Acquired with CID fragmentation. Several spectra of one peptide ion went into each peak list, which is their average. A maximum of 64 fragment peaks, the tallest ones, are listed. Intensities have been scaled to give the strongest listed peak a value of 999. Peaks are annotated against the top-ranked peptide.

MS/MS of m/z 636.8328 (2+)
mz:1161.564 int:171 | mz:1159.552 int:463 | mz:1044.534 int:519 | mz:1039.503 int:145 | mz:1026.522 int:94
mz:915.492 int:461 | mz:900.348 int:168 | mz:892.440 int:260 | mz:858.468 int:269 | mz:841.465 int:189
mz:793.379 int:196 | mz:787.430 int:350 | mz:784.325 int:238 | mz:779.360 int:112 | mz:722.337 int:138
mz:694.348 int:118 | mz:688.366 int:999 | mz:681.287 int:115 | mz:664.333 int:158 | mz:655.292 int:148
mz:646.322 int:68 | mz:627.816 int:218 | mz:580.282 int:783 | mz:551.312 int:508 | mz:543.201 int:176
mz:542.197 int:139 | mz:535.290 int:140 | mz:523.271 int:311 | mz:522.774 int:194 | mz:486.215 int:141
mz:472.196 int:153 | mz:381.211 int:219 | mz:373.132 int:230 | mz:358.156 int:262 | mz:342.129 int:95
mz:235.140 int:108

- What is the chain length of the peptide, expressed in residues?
  It contains 12 residues.

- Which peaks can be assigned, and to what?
  y3 at 381.211 | y5 at 551.312 | y6 at 688.366 | y7 at 787.430 | y8 at 858.468 | y9 at 915.492 | y10 at 1044.534 | y10(2+) at 522.774 | y11 at 1159.552 | y11(2+) at 580.282 | b3 at 358.156 | b5 at 486.215 | b7 at 722.337 | b8 at 793.379 | b9 at 892.440 | b10 at 1039.503 | y10-H2O at 1026.522 | a7 at 694.348 | prec-H2O(2+) at 627.816 | DEGA internal at 373.132

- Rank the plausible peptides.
  IDEGAVHAVFSK - confident, 99%

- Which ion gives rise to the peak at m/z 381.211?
  The signal at m/z 381.211 corresponds to y3, namely the last 3 residues (FSK), charge 1+.

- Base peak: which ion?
  The ion at m/z 688.366 is y6, corresponding to the last 6 residues (HAVFSK), charge 1+.

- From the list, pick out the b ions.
  b3, b5, b7, b8, b9 and b10.